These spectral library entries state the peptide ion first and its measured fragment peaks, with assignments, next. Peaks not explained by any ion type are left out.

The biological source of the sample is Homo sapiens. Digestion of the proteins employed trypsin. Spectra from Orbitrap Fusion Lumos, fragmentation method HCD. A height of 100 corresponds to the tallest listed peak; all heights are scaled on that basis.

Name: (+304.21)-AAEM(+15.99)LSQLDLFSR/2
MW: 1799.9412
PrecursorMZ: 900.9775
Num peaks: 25
120.080 2 imm(F)
175.118 3 y1+
305.214 5 intact tag
348.256 2 a1+
376.251 7 b1+
447.288 4 b2+
522.303 18 y4+
548.335 2 a3+
576.330 4 b3+
659.366 2 b4-CH4SO+
723.365 2 b4+
750.413 1 y6+
772.451 3 b5-CH4SO+
836.449 1 b5+
868.977 100 p-CH4SO++
891.970 3 p-H2O++
965.503 3 y8+
987.541 1 b7-CH4SO+
1078.587 3 y9+
1161.624 5 y10-CH4SO+
1215.651 6 b9-CH4SO+
1279.647 2 b9+
1290.667 2 y11-CH4SO+
1361.704 6 y12-CH4SO+
1425.703 2 y12+
Confidence: near certain, 99%

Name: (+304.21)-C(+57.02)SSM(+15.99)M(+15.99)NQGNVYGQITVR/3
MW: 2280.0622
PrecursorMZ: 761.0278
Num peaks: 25
175.119 34 y1+
274.187 7 y2+
305.214 12 intact tag
349.150 7 int(YGQ)
375.234 19 y3+
465.244 17 b1+
488.318 11 y4+
552.276 19 b2+
616.377 7 y5+
621.297 15 b3-H2O+
639.308 26 b3+
673.398 55 y6+
722.346 10 b4-CH4SO+
786.343 39 b4+
836.461 100 y7+
869.380 9 b5-CH4SO+
933.376 14 b5+
935.529 29 y8+
983.423 6 b6-CH4SO+
1047.421 8 b6+
1049.571 24 y9+
1089.567 8 y10-NH3+
1106.593 69 y10+
1234.650 11 y11+
1348.684 19 y12+
Confidence: near certain, 99%